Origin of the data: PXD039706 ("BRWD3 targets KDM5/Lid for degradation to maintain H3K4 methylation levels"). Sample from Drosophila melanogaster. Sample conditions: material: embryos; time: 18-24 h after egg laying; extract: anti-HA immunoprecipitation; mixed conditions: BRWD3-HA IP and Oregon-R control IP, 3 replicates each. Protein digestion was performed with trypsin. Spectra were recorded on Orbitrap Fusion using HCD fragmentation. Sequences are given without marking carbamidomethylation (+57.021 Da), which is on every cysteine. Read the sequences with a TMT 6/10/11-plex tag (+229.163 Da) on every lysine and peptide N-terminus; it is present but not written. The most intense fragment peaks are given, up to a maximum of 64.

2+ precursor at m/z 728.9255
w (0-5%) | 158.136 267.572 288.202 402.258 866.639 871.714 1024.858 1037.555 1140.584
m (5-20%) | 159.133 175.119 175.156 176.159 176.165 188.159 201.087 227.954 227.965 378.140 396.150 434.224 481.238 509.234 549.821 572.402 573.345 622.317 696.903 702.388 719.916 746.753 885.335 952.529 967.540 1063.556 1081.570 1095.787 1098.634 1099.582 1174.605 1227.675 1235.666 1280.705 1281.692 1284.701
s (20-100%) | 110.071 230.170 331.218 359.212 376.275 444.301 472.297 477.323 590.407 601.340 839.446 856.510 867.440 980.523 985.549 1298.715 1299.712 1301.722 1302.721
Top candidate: EIEEHLTK
Confidence: 99%
Runners-up: n/a
Mods: only the fixed ones
Calculated monoisotopic mass: 1455.8339 Da
Error: +1.8 ppm
Share of listed intensity explained: 68%
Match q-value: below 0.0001
Protein: Proteasome subunit alpha type-6 (Prosalpha1, Q9XZJ4)
Residues: 232-239
Taxon: Drosophila melanogaster
Measured neutral mass: 1455.836 Da
Order not shown by the fragments: E4-H5
Interpreted peaks: imm H = 110.07; whole tag = 230.17; a1 = 331.22; b1 = 359.21; y1 = 376.28; internal EEH-H2O = 378.14; internal EEH = 396.15; b5++ = 434.22; a2 = 444.30; b2 = 472.30; y2 = 477.32; internal EHLT = 481.24; internal IEEH = 509.23; y7++ = 549.82; y3-H2O = 572.40; a3 = 573.35; y3 = 590.41; b3 = 601.34; p-H2O++ = 719.92; a5 = 839.45; y5 = 856.51; b5 = 867.44; a6 = 952.53; y6-H2O = 967.54; b6 = 980.52; y6 = 985.55; b7-H2O = 1063.56; b7 = 1081.57; y7 = 1098.63